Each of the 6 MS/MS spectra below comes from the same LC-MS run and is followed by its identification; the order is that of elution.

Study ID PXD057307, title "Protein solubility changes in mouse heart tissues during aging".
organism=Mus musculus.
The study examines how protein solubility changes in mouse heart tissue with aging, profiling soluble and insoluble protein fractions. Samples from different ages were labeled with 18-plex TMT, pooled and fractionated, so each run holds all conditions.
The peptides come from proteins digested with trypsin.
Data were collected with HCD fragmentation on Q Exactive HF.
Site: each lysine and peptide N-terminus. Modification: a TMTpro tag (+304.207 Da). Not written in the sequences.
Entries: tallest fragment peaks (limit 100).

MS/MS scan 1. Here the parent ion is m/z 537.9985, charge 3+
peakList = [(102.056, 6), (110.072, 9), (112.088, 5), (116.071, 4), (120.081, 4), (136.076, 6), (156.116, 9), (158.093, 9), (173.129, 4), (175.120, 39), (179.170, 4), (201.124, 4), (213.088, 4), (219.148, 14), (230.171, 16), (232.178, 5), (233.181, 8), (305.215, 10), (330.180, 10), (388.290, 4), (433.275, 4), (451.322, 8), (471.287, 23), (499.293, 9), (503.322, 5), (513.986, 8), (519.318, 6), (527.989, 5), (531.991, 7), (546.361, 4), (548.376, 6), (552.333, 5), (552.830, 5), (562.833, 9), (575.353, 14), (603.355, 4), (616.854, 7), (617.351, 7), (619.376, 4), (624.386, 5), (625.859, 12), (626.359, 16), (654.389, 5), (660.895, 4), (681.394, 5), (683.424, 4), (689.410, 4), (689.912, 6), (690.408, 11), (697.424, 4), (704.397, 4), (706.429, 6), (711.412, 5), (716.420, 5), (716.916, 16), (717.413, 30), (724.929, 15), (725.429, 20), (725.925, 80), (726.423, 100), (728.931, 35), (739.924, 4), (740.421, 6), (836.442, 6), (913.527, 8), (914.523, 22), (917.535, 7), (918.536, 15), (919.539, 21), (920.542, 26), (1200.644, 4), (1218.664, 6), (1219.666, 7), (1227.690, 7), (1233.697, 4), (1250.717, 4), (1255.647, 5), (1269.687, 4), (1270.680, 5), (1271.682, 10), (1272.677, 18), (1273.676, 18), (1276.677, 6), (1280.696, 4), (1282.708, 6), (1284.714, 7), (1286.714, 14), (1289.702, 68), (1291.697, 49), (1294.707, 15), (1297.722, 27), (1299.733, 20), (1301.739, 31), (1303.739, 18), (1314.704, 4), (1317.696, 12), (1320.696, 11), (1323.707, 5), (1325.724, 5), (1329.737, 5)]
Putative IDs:
1. GKNESLTVR (prob. 0.90)
Chemical formula: C57[13C]14H124N16[15N]4O21; Mass error: +8.4 ppm; Protein match: Nuclear mitotic apparatus protein 1 (Numa1, E9Q7G0)
Assignments:
  102.056 imm. E
  112.088 imm. R-NH3
  158.093 y1-NH3
  175.120 y1
  305.215 cleaved tag
  519.318 b4^2
  531.991 precursor-H2O^3
  562.833 b5^2
  575.353 y5
  619.376 b6^2
  660.895 b7-H2O^2
  704.397 y6

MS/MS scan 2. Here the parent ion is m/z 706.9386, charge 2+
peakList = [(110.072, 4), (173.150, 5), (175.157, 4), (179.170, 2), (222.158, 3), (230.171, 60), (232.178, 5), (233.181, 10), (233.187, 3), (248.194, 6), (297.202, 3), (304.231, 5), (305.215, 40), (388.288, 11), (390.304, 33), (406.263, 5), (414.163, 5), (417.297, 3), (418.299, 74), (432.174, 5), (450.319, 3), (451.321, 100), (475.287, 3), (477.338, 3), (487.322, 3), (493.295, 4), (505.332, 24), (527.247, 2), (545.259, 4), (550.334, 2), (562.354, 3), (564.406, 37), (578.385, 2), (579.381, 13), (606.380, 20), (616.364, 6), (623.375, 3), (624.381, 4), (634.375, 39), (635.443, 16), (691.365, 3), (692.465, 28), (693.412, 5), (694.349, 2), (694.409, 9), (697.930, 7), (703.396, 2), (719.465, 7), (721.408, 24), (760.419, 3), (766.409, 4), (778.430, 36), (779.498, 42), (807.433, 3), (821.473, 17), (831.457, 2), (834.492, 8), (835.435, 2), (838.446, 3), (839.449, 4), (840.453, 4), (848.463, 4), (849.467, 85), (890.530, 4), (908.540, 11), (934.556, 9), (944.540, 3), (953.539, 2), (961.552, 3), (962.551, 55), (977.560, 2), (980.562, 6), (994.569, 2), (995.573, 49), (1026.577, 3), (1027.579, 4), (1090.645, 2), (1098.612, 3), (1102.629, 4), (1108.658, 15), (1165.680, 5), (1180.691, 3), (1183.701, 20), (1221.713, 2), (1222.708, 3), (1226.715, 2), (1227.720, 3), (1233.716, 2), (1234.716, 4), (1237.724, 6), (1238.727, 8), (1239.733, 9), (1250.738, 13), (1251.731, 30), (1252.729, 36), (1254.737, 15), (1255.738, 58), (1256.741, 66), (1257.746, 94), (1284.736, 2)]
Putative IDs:
1. LSESGAIK (prob. 0.99)
Chemical formula: C50[13C]14H111N11[15N]4O19; Mass error: +6.7 ppm; Protein match: Phosducin-like protein 3 (Pdcl3, Q8BVF2)
Assignments:
  305.215 cleaved tag
  390.304 a1
  418.299 b1
  451.321 y1
  477.338 a2
  487.322 b2-H2O
  505.332 b2
  564.406 y2
  606.380 a3
  616.364 b3-H2O
  634.375 b3
  635.443 y3
  692.465 y4
  693.412 a4
  697.930 precursor-H2O^2
  703.396 b4-H2O
  721.408 b4
  760.419 b5-H2O
  778.430 b5
  779.498 y5
  821.473 a6
  831.457 b6-H2O
  849.467 b6
  890.530 y6-H2O
  908.540 y6
  934.556 a7
  944.540 b7-H2O
  962.551 b7
  977.560 y7-H2O
  995.573 y7

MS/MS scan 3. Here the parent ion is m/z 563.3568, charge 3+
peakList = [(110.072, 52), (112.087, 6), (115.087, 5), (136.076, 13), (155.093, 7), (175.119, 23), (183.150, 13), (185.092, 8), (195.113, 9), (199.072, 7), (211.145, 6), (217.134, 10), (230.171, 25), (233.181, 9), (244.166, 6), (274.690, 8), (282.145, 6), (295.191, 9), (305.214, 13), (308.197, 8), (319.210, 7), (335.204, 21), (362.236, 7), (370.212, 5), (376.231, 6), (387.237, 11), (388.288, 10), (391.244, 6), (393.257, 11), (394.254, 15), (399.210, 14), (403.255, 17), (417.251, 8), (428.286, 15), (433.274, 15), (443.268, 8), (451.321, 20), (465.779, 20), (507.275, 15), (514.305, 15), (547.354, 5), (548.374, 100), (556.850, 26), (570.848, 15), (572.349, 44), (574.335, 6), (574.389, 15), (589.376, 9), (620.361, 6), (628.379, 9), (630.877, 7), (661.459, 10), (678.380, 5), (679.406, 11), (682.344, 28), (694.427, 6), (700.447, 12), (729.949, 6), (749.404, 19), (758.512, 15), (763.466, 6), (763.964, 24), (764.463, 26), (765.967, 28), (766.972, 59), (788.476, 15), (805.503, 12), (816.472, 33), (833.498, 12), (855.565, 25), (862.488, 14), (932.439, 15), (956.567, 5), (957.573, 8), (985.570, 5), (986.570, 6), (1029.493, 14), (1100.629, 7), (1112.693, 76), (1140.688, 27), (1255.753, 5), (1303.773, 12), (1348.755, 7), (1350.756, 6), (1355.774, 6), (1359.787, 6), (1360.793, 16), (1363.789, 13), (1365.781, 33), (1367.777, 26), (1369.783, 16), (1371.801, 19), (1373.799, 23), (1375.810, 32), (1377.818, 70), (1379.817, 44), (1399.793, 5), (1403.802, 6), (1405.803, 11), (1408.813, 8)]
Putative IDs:
1. GARPFPPLPK (prob. 0.99)
Chemical formula: C68[13C]14H132N16[15N]4O17; Mass error: +3.3 ppm; Protein match: Myosin light chain kinase 3 (Mylk3, Q3UIZ8)
Assignments:
  112.087 imm. R-NH3
  274.690 y2^2
  295.191 b3^2
  305.214 cleaved tag
  308.197 internal-PPL
  335.204 b4-NH3^2
  362.236 b1
  417.251 b5^2
  428.286 y5^2
  433.274 b2
  451.321 y1
  465.779 b6^2
  514.305 b7^2
  548.374 y2
  570.848 b8^2
  572.349 b3-NH3
  589.376 b3
  661.459 y3
  758.512 y4
  805.503 a5
  816.472 b5-NH3
  833.498 b5
  855.565 y5
  1112.693 a8
  1140.688 b8

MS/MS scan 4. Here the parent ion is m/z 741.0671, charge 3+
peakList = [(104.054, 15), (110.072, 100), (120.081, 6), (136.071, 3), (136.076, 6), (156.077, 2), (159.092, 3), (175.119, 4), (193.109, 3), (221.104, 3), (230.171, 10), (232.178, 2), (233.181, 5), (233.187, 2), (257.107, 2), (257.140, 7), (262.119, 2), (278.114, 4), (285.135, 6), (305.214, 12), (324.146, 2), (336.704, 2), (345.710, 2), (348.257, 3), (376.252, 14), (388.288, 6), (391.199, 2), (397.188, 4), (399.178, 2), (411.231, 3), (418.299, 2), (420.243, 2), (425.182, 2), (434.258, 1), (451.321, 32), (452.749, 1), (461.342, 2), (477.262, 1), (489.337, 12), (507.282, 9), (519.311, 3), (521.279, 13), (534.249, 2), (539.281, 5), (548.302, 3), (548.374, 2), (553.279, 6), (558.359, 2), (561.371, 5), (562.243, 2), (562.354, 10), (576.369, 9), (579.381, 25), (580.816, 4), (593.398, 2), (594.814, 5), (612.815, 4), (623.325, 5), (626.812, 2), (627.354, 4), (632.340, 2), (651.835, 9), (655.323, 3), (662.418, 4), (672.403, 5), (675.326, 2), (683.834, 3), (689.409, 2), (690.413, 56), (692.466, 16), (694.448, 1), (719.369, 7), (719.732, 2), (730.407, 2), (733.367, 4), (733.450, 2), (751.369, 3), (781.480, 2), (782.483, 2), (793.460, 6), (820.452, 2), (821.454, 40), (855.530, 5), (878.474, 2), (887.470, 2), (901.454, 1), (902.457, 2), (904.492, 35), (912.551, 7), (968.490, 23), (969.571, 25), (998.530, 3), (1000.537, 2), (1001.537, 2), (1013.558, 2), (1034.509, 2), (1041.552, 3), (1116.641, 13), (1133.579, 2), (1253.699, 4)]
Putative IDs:
1. ALSNMM(ox)HFGGYIQK (prob. 0.99)
Chemical formula: C87[13C]14H159N21[15N]4O26S2; Mass error: +5.1 ppm; Protein match: Troponin T, cardiac muscle (Tnnt2, P50752)
Assignments:
  104.054 imm. M
  110.072 imm. H
  120.081 imm. F
  136.076 imm. Y
  257.140 internal-HF-CO
  262.119 internal-FGG
  278.114 internal-GGY
  285.135 internal-HF
  305.214 cleaved tag
  348.257 a1
  376.252 b1
  391.199 internal-GGYI
  399.178 internal-HFGG
  425.182 internal-FGGY
  451.321 y1
  461.342 a2
  489.337 b2
  548.374 a3
  553.279 b7^2
  558.359 b3-H2O
  561.371 y2-H2O
  562.354 y2-NH3
  576.369 b3
  579.381 y2
  626.812 b8^2
  627.354 y8^2
  655.323 b9^2
  662.418 a4
  672.403 b4-H2O
  675.326 b10-NH3^2
  683.834 b10^2
  690.413 b4
  692.466 y3
  719.732 precursor-CH4SO^3
  793.460 a5
  821.454 b5
  855.530 y4
  904.492 b6-CH4SO
  912.551 y5
  968.490 b6
  969.571 y6
  1041.552 b7-CH4SO
  1116.641 y7
  1253.699 y8

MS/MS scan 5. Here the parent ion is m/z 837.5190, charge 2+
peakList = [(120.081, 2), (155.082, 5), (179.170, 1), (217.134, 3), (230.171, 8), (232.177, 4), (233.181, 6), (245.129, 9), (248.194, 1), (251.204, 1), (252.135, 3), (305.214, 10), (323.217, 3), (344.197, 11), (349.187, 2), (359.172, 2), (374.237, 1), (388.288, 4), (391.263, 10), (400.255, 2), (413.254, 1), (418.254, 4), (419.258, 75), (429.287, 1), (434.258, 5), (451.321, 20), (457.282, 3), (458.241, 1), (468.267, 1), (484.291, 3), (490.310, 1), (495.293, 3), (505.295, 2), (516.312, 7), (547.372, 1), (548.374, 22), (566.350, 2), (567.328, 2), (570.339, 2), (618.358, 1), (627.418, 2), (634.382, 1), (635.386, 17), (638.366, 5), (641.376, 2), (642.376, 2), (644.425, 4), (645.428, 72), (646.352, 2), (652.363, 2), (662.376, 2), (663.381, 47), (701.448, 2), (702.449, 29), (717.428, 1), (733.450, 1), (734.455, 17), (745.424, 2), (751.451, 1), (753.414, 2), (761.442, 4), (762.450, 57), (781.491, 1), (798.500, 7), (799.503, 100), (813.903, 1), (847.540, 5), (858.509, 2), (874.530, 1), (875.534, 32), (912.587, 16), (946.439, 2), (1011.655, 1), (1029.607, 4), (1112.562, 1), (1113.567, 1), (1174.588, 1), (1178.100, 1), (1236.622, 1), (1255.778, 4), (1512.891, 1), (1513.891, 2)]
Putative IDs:
1. NPFVLPGPPK (prob. 0.99)
Chemical formula: C68[13C]14H130N14[15N]4O18; Mass error: +4.4 ppm; Protein match: Titin (Ttn, A2ASS6)
Assignments:
  120.081 imm. F
  155.082 internal-PG
  217.134 internal-PF-CO
  245.129 internal-PF
  252.135 internal-PGP
  305.214 cleaved tag
  344.197 internal-PFV
  349.187 internal-PGPP
  391.263 a1
  400.255 y5^2
  419.258 b1
  451.321 y1
  457.282 internal-PFVL
  516.312 b2
  548.374 y2
  627.418 y3-H2O
  635.386 a3
  645.428 y3
  646.352 b3-NH3
  663.381 b3
  702.449 y4
  734.455 a4
  745.424 b4-NH3
  762.450 b4
  799.503 y5
  847.540 a5
  858.509 b5-NH3
  875.534 b5
  912.587 y6
  1011.655 y7
  1029.607 b7
  1255.778 y9

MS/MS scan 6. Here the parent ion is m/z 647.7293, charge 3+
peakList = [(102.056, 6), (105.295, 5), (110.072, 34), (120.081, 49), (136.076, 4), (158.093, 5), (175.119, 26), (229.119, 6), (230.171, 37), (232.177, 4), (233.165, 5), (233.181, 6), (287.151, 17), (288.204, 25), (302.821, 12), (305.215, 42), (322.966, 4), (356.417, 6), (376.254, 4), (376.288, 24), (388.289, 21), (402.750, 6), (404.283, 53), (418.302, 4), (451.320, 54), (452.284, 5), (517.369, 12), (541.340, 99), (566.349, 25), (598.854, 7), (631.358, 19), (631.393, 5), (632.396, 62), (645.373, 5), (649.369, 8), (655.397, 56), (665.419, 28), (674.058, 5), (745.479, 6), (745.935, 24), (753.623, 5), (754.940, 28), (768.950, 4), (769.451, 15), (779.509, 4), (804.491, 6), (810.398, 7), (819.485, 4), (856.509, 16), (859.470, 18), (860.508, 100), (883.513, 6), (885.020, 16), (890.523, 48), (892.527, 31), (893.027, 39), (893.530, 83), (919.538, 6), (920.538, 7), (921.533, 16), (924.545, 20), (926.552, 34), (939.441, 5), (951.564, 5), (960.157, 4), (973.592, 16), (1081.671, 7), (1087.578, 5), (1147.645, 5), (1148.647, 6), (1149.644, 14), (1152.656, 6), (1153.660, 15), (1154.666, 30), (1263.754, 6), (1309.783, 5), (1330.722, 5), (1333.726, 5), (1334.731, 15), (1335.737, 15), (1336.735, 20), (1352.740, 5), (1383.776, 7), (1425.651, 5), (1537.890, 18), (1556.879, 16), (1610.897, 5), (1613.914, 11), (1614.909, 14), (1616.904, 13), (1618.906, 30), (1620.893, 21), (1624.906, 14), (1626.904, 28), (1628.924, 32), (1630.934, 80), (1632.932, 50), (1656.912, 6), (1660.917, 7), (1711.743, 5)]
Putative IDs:
1. VLDLDLFRVDK (prob. 0.99)
Chemical formula: C77[13C]14H151N17[15N]4O24; Mass error: +3.5 ppm; Protein match: Serine--tRNA ligase, cytoplasmic (Sars1, P26638)
Assignments:
  120.081 imm. F
  305.215 cleaved tag
  376.288 a1
  402.750 y4-NH3^2
  404.283 b1
  451.320 y1
  517.369 b2
  541.340 y6^2
  566.349 y2
  598.854 y7^2
  632.396 b3
  655.397 y8^2
  665.419 y3
  745.479 b4
  745.935 b10^2
  769.451 y10^2
  804.491 y4-NH3
  860.508 b5
  951.564 y5-NH3
  973.592 b6
  1081.671 y6
  1309.783 y8
  1537.890 y10